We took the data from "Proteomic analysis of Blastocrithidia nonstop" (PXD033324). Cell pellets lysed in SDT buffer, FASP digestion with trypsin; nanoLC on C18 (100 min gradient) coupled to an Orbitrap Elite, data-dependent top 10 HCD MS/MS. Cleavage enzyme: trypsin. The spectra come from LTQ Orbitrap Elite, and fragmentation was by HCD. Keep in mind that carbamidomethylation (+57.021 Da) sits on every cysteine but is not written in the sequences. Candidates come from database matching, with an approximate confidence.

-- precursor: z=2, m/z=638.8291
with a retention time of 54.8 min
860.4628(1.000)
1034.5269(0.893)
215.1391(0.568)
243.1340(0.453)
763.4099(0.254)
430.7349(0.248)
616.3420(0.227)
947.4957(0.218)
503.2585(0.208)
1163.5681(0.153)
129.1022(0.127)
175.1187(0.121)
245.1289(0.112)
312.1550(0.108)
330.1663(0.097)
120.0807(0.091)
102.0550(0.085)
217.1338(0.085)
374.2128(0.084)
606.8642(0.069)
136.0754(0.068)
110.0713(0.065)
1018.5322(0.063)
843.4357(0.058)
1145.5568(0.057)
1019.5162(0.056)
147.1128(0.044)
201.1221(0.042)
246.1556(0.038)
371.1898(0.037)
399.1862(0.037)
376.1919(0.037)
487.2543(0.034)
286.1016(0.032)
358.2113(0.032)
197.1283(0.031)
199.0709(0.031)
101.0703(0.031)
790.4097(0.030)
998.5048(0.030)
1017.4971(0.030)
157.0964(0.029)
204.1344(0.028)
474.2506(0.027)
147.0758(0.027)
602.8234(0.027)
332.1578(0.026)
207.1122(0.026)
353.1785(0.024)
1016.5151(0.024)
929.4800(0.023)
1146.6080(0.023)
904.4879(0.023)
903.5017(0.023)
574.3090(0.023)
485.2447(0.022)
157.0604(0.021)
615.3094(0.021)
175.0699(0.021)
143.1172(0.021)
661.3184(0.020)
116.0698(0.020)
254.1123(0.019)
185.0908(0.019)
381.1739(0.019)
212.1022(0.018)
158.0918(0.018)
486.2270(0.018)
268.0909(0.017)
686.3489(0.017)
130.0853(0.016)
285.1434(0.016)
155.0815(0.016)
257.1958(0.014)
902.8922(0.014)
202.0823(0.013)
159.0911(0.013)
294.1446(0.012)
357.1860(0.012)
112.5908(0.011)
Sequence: LESSPFIEQAR
Match confidence: 0.99
PTMs: none
Share of listed intensity explained: 83%
Cleavages seen: 10 of 10
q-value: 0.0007
Order not fixed by the main ion series: none
Fragment assignments: 101.0703 -> Imm-Q; 102.0550 -> Imm-E; 120.0807 -> Imm-F; 147.0758 -> int SS-CO; 157.0604 -> int SS-H2O; 157.0964 -> int SP-CO; 158.0918 -> y1-NH3; 175.0699 -> int SS; 175.1187 -> y1; 185.0908 -> int SP; 215.1391 -> a2; 217.1338 -> int PF-CO; 243.1340 -> b2; 245.1289 -> int PF; 246.1556 -> y2; 312.1550 -> b3-H2O; 330.1663 -> b3; 332.1578 -> int SPF; 357.1860 -> y3-NH3; 358.2113 -> int PFI; 371.1898 -> int IEQ; 374.2128 -> y3; 399.1862 -> b4-H2O; 430.7349 -> y7 2+; 474.2506 -> y8 2+; 485.2447 -> y4-H2O; 486.2270 -> y4-NH3; 487.2543 -> int PFIE; 503.2585 -> y4; 615.3094 -> int PFIEQ; 616.3420 -> y5; 661.3184 -> b6; 686.3489 -> int PFIEQA; 763.4099 -> y6; 843.4357 -> y7-NH3; 860.4628 -> y7; 929.4800 -> y8-H2O; 947.4957 -> y8; 1016.5151 -> y9-H2O; 1017.4971 -> y9-NH3; 1034.5269 -> y9; 1145.5568 -> y10-H2O; 1163.5681 -> y10